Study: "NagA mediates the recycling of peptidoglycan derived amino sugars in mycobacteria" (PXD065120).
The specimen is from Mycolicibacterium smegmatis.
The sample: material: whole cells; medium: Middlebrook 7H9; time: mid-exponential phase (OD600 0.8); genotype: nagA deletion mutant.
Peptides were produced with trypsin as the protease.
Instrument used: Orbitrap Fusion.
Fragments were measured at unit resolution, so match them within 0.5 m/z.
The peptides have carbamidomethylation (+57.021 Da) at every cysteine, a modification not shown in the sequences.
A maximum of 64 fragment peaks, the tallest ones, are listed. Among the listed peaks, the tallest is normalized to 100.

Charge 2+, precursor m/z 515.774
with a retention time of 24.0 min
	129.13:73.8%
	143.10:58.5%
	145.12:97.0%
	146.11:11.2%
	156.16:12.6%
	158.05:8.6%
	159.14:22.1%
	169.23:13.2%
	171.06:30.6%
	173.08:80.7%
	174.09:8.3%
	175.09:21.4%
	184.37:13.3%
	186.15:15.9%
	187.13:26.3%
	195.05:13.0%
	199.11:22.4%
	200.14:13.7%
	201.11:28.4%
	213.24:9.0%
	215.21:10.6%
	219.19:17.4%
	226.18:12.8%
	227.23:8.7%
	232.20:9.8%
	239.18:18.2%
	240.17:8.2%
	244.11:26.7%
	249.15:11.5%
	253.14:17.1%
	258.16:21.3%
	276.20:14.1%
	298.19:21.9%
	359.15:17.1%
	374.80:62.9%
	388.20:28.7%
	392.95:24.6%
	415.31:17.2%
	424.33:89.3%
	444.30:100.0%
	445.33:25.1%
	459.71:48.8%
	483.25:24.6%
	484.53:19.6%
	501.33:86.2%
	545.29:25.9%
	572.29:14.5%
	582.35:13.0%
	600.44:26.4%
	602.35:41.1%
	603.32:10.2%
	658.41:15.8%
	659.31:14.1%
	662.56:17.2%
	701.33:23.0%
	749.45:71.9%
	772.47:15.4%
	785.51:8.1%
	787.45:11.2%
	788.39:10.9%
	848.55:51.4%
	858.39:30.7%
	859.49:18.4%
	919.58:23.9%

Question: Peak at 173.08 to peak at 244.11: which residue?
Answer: The gap comes to 71.03. The residue that fits is alanine (A), residue mass 71.04.

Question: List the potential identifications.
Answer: TAAELTPAEK (prob. 99%)

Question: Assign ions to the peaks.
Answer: y(1)-H2O = 129.13, a(2) = 145.12, b(2) = 173.08, b(3)-H2O = 226.18, b(3) = 244.11, y(2)-H2O = 258.16, y(2) = 276.20, y(4) = 444.30, y(4) isotope = 445.33, y(5) = 545.29, y(6) = 658.41, y(7) = 787.45, y(8) = 858.39, y(8) isotope = 859.49